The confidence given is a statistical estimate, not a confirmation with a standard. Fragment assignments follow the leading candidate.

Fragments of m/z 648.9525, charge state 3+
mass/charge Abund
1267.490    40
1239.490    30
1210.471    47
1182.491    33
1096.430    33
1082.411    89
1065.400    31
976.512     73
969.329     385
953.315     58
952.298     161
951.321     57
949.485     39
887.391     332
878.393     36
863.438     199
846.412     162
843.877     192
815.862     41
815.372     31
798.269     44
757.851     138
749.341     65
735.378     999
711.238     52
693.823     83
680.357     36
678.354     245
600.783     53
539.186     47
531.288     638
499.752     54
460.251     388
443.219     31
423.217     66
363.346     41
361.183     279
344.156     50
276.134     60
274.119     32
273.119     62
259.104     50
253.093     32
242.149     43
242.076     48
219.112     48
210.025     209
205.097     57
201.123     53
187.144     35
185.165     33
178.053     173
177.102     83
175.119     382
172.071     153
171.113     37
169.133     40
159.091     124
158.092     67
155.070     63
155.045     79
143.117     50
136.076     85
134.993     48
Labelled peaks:
175.119	y1 +R
361.183	y3 +AD
460.251	y4 +V
531.288	y5 +A
678.354	y6 +F
735.378	y7 +G
863.438	y8 +Q
976.512	y9 +L
600.783	y11 2+ +SD[Cation:Na]
693.823	y12 2+ +W
757.851	y13 2+ +Q
815.372	y14 2+ +D
843.877	y15 2+ +G
887.391	y16 2+ +S
172.071	b2 +GN
259.104	b3 +S
969.329	b9
1082.411	b10 +L
1210.471	b11 +Q
1267.490	b12 +G
158.092	y1-NH3
273.119	y2-NH3
344.156	y3-NH3
443.219	y4-NH3
846.412	y8-NH3
423.217	y8-H2O 2+
749.341	y13-NH3 2+
878.393	y16-H2O 2+
155.045	b2-NH3
242.076	b3-NH3
951.321	b9-H2O
952.298	b9-NH3
1239.490	a12
143.117	int(AV-CO)
171.113	int(AV)
177.102	int(GF-CO)
205.097	int(GF)
219.112	int(FA)
242.149	int(LQ)
274.119	int(WS)
276.134	int(GFA)
539.186	int(QWSD[Cation:Na])
159.091	W immonium
Best match: GNSGDQWSDLQGFAVADR with a sodium ion in place of a proton (+21.982 Da) (unlocalised) - strong

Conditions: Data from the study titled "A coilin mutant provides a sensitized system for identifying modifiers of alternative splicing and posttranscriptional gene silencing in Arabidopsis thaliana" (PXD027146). In terms of species, the sample is from Arabidopsis thaliana. Recorded for this sample: strain: Col-0; material: seedlings; time: 2 weeks old. Proteolytic enzyme: trypsin. How were the spectra acquired? On Q Exactive, using HCD.